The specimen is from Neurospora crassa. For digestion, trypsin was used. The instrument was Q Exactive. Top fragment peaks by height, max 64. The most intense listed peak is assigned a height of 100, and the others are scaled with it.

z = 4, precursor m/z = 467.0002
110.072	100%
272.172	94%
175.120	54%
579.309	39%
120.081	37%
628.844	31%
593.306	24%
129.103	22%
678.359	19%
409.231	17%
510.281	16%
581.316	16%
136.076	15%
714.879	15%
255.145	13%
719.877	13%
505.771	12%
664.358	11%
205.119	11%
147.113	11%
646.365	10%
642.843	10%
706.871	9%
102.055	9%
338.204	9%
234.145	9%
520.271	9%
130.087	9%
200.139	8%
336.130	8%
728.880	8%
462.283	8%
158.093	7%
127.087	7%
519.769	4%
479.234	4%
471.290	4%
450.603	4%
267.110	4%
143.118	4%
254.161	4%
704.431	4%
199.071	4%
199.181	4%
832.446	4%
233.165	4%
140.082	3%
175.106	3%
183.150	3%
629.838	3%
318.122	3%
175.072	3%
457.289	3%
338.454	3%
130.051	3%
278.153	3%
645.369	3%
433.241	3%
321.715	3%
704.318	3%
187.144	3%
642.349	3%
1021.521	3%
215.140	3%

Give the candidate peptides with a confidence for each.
{"(ac)-SSSPDRRPIFVATHPR": "confident, 99%"}

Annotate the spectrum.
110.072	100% [imm H]
272.172	94% [y2+]
175.120	54% [y1+]
579.309	39% [y15+++]
120.081	37% [imm F]
628.844	31% [?]
593.306	24% [b10++]
129.103	22% [?]
678.359	19% [b12++]
409.231	17% [y3+]
510.281	16% [y4+]
581.316	16% [y5+]
136.076	15% [?]
714.879	15% [?]
255.145	13% [y2-NH3+]
719.877	13% [b13-H2O++]
505.771	12% [?]
664.358	11% [?]
205.119	11% [y3++]
147.113	11% [?]
646.365	10% [?]
642.843	10% [b11++]
706.871	9% [?]
102.055	9% [a1+]
338.204	9% [?]
234.145	9% [?]
520.271	9% [?]
130.087	9% [?]
200.139	8% [?]
336.130	8% [?]
728.880	8% [b13++]
462.283	8% [?]
158.093	7% [y1-NH3+]
127.087	7% [?]
519.769	4% [b9++]
479.234	4% [?]
471.290	4% [?]
450.603	4% [y11+++]
267.110	4% [?]
143.118	4% [?]
254.161	4% [y2-H2O+]
704.431	4% [?]
199.071	4% [b2-H2O+]
199.181	4% [?]
832.446	4% [?]
233.165	4% [?]
140.082	3% [?]
175.106	3% [?]
183.150	3% [?]
629.838	3% [?]
318.122	3% [?]
175.072	3% [internal SS]
457.289	3% [?]
338.454	3% [?]
130.051	3% [b1+]
278.153	3% [?]
645.369	3% [?]
433.241	3% [?]
321.715	3% [?]
704.318	3% [?]
187.144	3% [?]
642.349	3% [?]
1021.521	3% [b9-NH3+]
215.140	3% [?]

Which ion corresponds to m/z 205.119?
m/z 205.119, ion y3++, the last 3 residues (HPR), charge 2+.

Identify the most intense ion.
That peak, m/z 110.072, is imm H: the immonium ion of histidine.

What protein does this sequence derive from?
P-loop containing nucleoside triphosphate hydrolase protein (NCU00102, Q7RYM6), residues 2 to 17.

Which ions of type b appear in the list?
b1, b9, b10, b11, b12 and b13.